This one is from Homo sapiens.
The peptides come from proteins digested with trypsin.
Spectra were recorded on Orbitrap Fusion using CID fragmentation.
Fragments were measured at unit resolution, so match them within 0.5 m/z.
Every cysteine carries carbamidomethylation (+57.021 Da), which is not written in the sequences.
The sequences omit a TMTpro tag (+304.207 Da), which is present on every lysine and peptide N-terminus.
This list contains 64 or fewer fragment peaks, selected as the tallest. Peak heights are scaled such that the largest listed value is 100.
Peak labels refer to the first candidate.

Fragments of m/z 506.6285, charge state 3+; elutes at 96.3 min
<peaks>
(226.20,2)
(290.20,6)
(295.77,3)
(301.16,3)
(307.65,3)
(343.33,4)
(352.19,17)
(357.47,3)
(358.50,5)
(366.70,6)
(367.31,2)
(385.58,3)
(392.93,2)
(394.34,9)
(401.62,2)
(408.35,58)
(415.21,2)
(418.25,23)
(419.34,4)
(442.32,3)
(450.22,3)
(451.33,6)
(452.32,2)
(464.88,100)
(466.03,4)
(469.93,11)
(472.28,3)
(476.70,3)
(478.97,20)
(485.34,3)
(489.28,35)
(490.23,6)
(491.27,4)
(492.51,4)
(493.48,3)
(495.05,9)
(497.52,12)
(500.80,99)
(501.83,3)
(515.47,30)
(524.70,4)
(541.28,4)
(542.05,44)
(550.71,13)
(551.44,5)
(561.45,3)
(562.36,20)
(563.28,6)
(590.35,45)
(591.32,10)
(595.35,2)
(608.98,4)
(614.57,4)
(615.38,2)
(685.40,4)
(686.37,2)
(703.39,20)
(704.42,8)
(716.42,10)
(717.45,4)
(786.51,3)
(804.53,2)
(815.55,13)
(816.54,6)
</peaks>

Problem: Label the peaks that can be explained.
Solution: {"y2": 290.20, "y6 2+": 352.19, "b6 2+": 408.35, "y3": 418.25, "y3 13C": 419.34, "b7 2+": 464.88, "y9-H2O 2+": 469.93, "y4-NH3": 472.28, "y9 2+": 478.97, "y4": 489.28, "y4 13C": 490.23, "precursor-H2O 3+": 500.80, "b8 2+": 515.47, "b9-H2O 2+": 542.05, "b9 2+": 550.71, "b3": 562.36, "b3 13C": 563.28, "y5": 590.35, "y5 13C": 591.32, "y6": 703.39, "y6 13C": 704.42, "b5": 716.42, "b5 13C": 717.45, "b6": 815.55, "b6 13C": 816.54}

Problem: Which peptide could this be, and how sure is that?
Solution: VSAPGVLTAQDR
Probability: 99%

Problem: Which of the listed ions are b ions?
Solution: b3, b5, b6, b7, b8 and b9.

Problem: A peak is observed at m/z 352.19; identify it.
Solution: m/z 352.19 is due to y6 2+, that is, the last 6 residues (LTAQDR), charge 2+.

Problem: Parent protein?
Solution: 182 kDa tankyrase-1-binding protein (TNKS1BP1, Q9C0C2), residues 812 to 823.